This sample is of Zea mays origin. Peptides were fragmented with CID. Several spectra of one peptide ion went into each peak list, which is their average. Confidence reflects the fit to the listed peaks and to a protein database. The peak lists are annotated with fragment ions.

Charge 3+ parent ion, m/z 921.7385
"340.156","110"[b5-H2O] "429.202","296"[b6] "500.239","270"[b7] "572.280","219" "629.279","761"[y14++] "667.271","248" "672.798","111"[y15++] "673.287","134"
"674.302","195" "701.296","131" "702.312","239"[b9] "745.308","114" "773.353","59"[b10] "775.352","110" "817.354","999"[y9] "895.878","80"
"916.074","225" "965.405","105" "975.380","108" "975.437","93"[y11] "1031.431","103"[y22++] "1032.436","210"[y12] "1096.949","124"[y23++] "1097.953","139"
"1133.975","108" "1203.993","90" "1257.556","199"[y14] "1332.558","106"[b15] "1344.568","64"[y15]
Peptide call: GSAAAAAAMADETDVSSPQGSAPGSEGGGEK
Probability correct: 90%
Formula: C109H175N33O49S | Calculated monoisotopic mass: 2762.1937 Da | Bonds covered: 11 of 30